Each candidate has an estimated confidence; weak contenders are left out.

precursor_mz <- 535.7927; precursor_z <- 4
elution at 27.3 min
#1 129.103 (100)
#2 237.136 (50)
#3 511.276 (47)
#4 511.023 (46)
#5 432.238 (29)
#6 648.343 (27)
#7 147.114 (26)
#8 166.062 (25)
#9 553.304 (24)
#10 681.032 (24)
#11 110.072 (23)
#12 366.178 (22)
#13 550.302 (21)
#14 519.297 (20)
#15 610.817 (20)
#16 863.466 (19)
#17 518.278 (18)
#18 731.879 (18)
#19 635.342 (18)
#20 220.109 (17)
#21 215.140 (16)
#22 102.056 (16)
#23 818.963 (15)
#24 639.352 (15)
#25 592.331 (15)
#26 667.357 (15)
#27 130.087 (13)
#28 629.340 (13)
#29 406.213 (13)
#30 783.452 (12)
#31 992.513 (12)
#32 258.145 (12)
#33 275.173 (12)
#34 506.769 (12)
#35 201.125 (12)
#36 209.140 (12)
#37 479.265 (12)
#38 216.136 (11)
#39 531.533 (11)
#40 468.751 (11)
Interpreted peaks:
- Imm-E, 102.06
- Imm-H, 110.07
- y1-H2O, 129.10
- y1-NH3, 130.09
- y1, 147.11
- a2, 209.14
- int. SK, 216.14
- b2, 237.14
- y2-NH3, 258.15
- y2, 275.17
- b3, 366.18
- y3, 406.21
- y7++, 432.24
- b4, 479.27
- y17++++, 511.02
- y17++++ isotope, 511.28
- b9++, 518.28
- y4, 519.30
- prec-NH3++++, 531.53
- b5, 550.30
- y9++, 553.30
- y15+++, 592.33
- y10++, 610.82
- y16+++, 635.34
- b11++, 639.35
- y5, 648.34
- y11++, 667.36
- y17+++, 681.03
- y12++, 731.88
- y7, 863.47
- y8, 992.51
Candidate: VHELAKELDIESKELMQK, 0.99
Modifications: none
Elemental formula: C93H158N24O31S
Calculated mass: 2139.1246 Da
Mass error: +8.0 ppm
Matched intensity: 84%
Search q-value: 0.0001
Source protein: Translation initiation factor IF-2 (infB, A0A1M6B4N7)
Residues: 6-23
Order taken from the database: S12-K13

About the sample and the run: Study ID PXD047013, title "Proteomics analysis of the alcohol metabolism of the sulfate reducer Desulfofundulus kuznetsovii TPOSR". The material is from Desulfofundulus sp. TPOSR. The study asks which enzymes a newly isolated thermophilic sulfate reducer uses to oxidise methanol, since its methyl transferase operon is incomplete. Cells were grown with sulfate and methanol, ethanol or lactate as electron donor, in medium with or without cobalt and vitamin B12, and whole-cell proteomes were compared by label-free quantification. Sample conditions: strain: TPOSR (DSM 110707); genome: GCF_011393055.1; material: cells; treatment: lactate (20 mM) as electron donor; time: mid-exponential phase. Enzymatic digestion was performed using trypsin. Spectra were recorded on Orbitrap Exploris 480 using HCD fragmentation.